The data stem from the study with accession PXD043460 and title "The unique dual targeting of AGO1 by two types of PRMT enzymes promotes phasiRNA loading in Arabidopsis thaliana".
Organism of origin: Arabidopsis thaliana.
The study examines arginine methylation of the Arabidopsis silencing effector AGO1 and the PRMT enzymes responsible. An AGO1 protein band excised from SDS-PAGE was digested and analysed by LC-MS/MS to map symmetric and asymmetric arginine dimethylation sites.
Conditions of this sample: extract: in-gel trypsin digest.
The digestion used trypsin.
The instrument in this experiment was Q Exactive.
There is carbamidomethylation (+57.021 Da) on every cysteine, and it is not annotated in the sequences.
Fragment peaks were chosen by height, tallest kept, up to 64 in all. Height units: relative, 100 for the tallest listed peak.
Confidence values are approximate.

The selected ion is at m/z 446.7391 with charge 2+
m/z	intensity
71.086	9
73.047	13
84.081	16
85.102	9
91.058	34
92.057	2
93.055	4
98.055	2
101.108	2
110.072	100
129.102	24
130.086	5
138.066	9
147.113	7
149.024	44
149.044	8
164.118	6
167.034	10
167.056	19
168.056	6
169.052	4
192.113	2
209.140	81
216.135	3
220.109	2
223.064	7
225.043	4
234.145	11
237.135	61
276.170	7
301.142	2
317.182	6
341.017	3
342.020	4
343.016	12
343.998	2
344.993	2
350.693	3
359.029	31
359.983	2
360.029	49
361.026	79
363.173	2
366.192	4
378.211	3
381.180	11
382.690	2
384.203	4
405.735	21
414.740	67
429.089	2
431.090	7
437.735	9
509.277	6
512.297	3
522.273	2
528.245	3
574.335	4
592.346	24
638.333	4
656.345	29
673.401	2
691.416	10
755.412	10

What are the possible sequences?
HVFKM(ox)SK - secure

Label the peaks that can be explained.
84.081 K-NH3 immonium, 101.108 K immonium, 110.072 H immonium, 129.102 y1-H2O, 130.086 y1-NH3, 147.113 y1, 209.140 a2, 216.135 y2-H2O, 234.145 y2, 237.135 b2, 317.182 y3-CH4SO, 363.173 y3-H2O, 366.192 b3-H2O, 378.211 y6++, 381.180 y3, 384.203 b3, 414.740 precursor-CH4SO++, 437.735 precursor-H2O++, 509.277 y4, 512.297 b4, 522.273 internal-VFKM(ox), 592.346 y5-CH4SO, 638.333 y5-H2O, 656.345 y5, 691.416 y6-CH4SO, 755.412 y6

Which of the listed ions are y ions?
y1, y2, y3, y4, y5 and y6.

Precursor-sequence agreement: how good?
Since the calculated m/z is 446.7391, the error works out to 0.0 ppm.